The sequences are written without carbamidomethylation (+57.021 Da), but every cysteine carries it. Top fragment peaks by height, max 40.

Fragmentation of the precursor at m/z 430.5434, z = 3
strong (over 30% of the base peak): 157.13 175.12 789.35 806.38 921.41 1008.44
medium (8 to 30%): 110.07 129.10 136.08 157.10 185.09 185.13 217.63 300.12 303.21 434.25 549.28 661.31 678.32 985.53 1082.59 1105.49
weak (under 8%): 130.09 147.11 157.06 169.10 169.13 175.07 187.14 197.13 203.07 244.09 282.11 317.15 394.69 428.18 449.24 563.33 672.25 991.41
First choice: AIPSDQEDMKR
Posterior probability: 0.99
Monoisotopic mass: 1288.6082 Da | Precursor mass error: +0.2 ppm | Explained intensity: 81% | Stretches of unproven order: A1-I2
Peak identities: 157.10 [int PS-28]; 157.13 [a2]; 175.07 [int SD-28]; 175.12 [y1]; 185.09 [int PS]; 185.13 [b2]; 203.07 [int SD]; 217.63 [y3^2]; 244.09 [int DQ]; 282.11 [int PSD-18]; 300.12 [int PSD]; 303.21 [y2]; 394.69 [y6-18^2]; 428.18 [int PSDQ]; 434.25 [y3]; 549.28 [y4]; 672.25 [int PSDQED]; 678.32 [y5]; 789.35 [y6-17]; 806.38 [y6]; 921.41 [y7]; 991.41 [y8-17]; 1008.44 [y8]; 1105.49 [y9]

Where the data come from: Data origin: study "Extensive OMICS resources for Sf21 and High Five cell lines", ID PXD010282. The study covers Spodoptera frugiperda and Trichoplusia ni. The sample: strain: Sf21; material: cells; extract: tryptic peptides, high pH reversed-phase prefractionated; method: MaxQuant Andromeda peak list, HCD FTMS. enzyme=trypsin. Note that fragments of known charge are reported as if singly charged.